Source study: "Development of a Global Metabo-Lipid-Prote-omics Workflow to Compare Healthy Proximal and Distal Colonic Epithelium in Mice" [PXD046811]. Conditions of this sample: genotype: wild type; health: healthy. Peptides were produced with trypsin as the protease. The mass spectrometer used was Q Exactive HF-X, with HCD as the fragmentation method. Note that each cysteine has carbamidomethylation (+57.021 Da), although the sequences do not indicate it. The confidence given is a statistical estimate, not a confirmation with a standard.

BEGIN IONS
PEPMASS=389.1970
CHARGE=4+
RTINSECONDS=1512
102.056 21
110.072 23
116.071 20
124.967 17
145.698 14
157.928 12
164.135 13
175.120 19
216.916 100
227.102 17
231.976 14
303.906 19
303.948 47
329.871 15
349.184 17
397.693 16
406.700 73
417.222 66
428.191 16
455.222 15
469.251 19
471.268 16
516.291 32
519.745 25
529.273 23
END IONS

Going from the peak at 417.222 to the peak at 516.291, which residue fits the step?
A gap of 99.069 fits valine (V), residue mass 99.068.

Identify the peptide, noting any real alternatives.
RKEDPADPEVNQR
Reliability: very strong

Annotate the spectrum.
y1 175.120
y3 417.222
y4 516.291
b4 529.273
b6++ 349.184
b7++ 406.700
b8++ 455.222
b9++ 519.745
b7-H2O++ 397.693
internal PE 227.102
immonium E 102.056

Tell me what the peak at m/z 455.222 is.
That's b8++ at m/z 455.222, in other words the first 8 residues (RKEDPADP), charge 2+.